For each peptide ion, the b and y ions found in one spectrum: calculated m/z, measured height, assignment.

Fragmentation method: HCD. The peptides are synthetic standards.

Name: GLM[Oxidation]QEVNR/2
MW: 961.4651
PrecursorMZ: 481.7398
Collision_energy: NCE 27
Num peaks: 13
171.113 22 b2
175.119 8 y1
289.162 19 y2
318.148 22 b3
388.230 35 y3
396.687 89 y6^2+
446.207 2 b4
453.229 9 y7^2+
517.273 46 y4
575.249 4 b5
645.331 100 y5
674.318 1 b6
792.367 52 y6

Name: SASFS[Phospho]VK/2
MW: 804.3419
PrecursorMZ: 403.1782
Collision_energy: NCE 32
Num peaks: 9
147.113 38 y1
159.076 100 b2
246.108 4 b3
246.181 64 y2
324.144 2 y5^2+
413.180 11 y3
560.248 4 y4
647.280 28 y5
718.317 5 y6

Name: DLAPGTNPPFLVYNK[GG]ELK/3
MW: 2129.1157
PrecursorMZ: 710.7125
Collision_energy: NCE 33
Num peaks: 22
147.113 7 y1
229.118 100 b2
260.197 8 y2
300.155 18 b3
389.239 4 y3
454.745 5 y6^2+
504.280 3 y7^2+
631.377 11 y4
669.320 1 b7
682.882 6 y10^2+
731.409 62 y11^2+
745.420 20 y5
788.430 3 y12^2+
867.465 1 y14^2+
908.484 50 y6
915.991 23 y15^2+
951.510 3 y16^2+
1007.552 24 y7
1120.636 11 y8
1267.704 5 y9
1364.757 18 y10
1461.810 25 y11

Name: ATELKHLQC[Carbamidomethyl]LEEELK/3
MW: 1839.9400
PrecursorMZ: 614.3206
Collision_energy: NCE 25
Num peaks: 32
147.113 27 y1
173.092 49 b2
260.197 62 y2
302.135 46 b3
340.690 3 b6^2+
389.239 7 y3
397.232 5 b7^2+
415.219 8 b4
460.723 5 y7^2+
461.261 20 b8^2+
518.282 13 y4
524.753 9 y8^2+
541.277 13 b9^2+
543.314 2 b5
581.295 12 y9^2+
597.819 11 b10^2+
647.325 22 y5
649.824 26 y10^2+
680.373 7 b6
713.872 35 y11^2+
726.861 16 b12^2+
760.409 15 y6
770.414 52 y12^2+
791.383 45 b13^2+
793.457 10 b7
834.935 100 y13^2+
847.925 9 b14^2+
885.459 19 y14^2+
920.439 30 y7
1048.498 9 y8
1161.582 5 y9
1298.641 4 y10